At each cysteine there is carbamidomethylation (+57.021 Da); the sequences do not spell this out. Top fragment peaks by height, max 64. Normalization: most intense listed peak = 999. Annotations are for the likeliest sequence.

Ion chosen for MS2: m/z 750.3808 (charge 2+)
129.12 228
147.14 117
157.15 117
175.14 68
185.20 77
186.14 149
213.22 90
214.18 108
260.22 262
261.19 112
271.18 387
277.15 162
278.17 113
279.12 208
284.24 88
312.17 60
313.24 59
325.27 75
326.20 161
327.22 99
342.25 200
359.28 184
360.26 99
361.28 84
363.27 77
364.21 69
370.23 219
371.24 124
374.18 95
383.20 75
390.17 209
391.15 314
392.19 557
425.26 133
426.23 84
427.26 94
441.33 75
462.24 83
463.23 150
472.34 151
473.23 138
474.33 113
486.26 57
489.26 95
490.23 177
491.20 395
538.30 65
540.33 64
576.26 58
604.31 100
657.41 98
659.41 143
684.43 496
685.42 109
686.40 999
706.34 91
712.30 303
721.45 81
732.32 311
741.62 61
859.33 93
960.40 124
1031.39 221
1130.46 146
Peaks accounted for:
  129.12 a2 or y1-H2O
  147.14 y1
  157.15 b2
  271.18 b3
  284.24 y2
  342.25 a4
  370.23 b4
  441.33 a5
  486.26 y4
  540.33 b6
  712.30 y6
  741.62 parent-H2O^2
  859.33 y7
  960.40 y8
  1031.39 y9
  1130.46 y10
Sequence: GVNVVATFPEDSHK
Reliability: 0.99
Next best: -
PTMs: none
Precursor error: +3.6 ppm
Share of listed intensity explained: 24%
Bonds covered: 10 of 13
Observed mass: 1498.747 Da

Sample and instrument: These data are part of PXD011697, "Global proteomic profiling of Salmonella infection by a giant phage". organism=Salmonella phage SPN3US. The sample: material: cells; medium: M9CA medium with glucose. Proteins were digested with trypsin. The peptides were measured on Orbitrap Fusion Lumos. The fragment scans are low resolution (about ±0.5 m/z).